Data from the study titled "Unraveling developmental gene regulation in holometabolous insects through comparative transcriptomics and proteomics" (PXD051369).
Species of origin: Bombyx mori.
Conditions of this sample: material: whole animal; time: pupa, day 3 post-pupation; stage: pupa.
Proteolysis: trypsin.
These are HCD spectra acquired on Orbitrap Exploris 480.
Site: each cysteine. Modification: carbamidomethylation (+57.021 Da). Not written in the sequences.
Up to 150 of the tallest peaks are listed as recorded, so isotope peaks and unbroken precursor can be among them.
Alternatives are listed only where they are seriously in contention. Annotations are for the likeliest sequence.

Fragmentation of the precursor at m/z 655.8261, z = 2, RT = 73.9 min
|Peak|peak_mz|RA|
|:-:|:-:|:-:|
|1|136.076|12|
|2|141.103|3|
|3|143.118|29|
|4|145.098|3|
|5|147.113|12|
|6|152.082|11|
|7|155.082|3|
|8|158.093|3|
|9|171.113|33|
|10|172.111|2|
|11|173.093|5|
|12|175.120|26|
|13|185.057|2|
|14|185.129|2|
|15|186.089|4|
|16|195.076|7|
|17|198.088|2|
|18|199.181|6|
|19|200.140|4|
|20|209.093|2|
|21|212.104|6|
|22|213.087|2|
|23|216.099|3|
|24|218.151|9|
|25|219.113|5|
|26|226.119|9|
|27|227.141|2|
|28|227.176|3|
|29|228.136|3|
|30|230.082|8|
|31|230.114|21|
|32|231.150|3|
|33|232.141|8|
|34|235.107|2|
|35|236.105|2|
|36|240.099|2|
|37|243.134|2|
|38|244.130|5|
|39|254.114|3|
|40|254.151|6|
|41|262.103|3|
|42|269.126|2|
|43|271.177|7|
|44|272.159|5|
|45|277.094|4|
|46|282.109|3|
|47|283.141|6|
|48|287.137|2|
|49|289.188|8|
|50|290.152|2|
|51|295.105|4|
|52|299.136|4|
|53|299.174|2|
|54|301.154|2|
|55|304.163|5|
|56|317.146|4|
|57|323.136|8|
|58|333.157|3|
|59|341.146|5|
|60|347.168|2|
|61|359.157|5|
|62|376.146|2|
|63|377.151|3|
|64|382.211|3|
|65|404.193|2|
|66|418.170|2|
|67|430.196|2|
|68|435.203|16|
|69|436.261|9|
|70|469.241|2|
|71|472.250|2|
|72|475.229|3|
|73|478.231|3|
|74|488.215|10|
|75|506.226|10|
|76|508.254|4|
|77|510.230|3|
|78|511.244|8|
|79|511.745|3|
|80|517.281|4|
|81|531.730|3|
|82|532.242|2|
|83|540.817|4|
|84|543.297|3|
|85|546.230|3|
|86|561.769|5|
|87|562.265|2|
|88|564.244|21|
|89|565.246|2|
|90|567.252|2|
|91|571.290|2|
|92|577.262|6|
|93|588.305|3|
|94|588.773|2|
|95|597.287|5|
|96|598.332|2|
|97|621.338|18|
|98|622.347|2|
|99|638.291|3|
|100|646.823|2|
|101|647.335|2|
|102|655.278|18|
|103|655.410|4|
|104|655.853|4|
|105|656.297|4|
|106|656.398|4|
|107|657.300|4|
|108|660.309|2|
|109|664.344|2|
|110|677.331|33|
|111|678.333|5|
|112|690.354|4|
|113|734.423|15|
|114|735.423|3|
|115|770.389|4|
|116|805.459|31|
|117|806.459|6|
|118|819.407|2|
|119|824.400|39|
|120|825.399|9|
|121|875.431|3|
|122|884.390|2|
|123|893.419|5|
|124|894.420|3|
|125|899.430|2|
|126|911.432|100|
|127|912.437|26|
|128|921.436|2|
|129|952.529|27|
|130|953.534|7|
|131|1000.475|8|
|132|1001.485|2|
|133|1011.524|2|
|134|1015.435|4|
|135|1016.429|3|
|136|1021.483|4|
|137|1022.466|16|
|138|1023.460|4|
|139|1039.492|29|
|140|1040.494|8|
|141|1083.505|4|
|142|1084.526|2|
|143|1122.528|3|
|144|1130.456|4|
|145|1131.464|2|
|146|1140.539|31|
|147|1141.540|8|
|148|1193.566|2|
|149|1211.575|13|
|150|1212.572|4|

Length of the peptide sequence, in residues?
11 residues in total.

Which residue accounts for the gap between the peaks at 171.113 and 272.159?
Difference 101.046, in line with threonine (T) (residue mass 101.048).

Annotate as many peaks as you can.
mz,ion
143.118,a(2)
145.098,int(AT-CO)
155.082,int(AT-H2O)
158.093,y(1)-NH3
171.113,b(2)
173.093,int(AT)
175.120,y(1)
198.088,int(QS-H2O)
212.104,int(TQ-H2O)
216.099,int(QS)
230.114,int(TQ)
235.107,int(SF)
243.134,int(LE)
254.151,b(3)-H2O
272.159,b(3)
283.141,int(ATQ-H2O)
287.137,y(2)-NH3
299.136,int(TQS-H2O)
301.154,int(ATQ)
304.163,y(2)
317.146,int(TQS)
382.211,b(4)-H2O
404.193,y(6)-NH3++
435.203,y(3)
469.241,b(5)-H2O
511.244,y(8)-H2O++
511.745,y(8)-H2O++ M+1
546.230,y(4)-H2O
561.769,y(9)-H2O++
564.244,y(4)
565.246,y(4) M+1
597.287,y(10)-H2O++
646.823,p-H2O++
660.309,y(5)-NH3
677.331,y(5)
678.333,y(5) M+1
824.400,y(6)
825.399,y(6) M+1
893.419,y(7)-H2O
894.420,y(7)-H2O M+1
911.432,y(7)
912.437,y(7) M+1
1021.483,y(8)-H2O
1022.466,y(8)-NH3
1039.492,y(8)
1040.494,y(8) M+1
1122.528,y(9)-H2O
1140.539,y(9)
1141.540,y(9) M+1
1193.566,y(10)-H2O
1211.575,y(10)
1212.572,y(10) M+1

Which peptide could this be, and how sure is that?
VATQSFLEMER
Confidence in the match: very high, 99%
Probable second peptide in the scan: DDKFALGQFAAK (2+), giving y(1) 147.113, y(2) 218.151, y(3) 289.188, b(3) 359.157, b(4) 506.226, b(5) 577.262, y(6) 621.338, y(7) 734.423, y(8) 805.459, b(8) 875.431, y(9) 952.529